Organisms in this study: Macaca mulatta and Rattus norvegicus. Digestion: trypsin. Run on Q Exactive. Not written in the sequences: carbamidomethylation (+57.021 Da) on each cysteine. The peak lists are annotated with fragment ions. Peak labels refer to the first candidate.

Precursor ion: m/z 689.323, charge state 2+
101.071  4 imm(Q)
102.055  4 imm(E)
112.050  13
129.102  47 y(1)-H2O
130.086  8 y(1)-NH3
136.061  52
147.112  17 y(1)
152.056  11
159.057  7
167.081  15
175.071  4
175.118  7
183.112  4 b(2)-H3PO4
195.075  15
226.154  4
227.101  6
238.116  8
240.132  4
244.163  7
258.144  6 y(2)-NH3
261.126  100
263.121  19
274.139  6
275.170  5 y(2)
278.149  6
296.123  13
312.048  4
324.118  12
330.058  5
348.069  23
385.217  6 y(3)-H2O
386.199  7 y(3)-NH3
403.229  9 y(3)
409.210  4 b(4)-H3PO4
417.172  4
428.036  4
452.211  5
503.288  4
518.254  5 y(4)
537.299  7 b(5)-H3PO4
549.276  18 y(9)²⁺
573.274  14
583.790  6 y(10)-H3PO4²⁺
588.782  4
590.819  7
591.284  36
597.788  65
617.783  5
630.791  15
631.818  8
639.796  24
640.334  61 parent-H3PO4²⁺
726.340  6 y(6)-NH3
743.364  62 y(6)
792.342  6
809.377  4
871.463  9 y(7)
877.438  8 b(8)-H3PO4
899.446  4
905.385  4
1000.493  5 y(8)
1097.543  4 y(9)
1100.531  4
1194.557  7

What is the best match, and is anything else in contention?
IS[+79.9663]PEKPQDQQK [99%]

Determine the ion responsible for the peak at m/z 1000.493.
m/z: 1000.493 | Ion: y(8) | Description: the last 8 residues (EKPQDQQK), charge 1+

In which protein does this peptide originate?
Protein piccolo (Pclo, Q9JKS6, Rattus norvegicus), residues 1389 to 1399.

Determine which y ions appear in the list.
y1, y2, y3, y4, y6, y7, y8 and y9.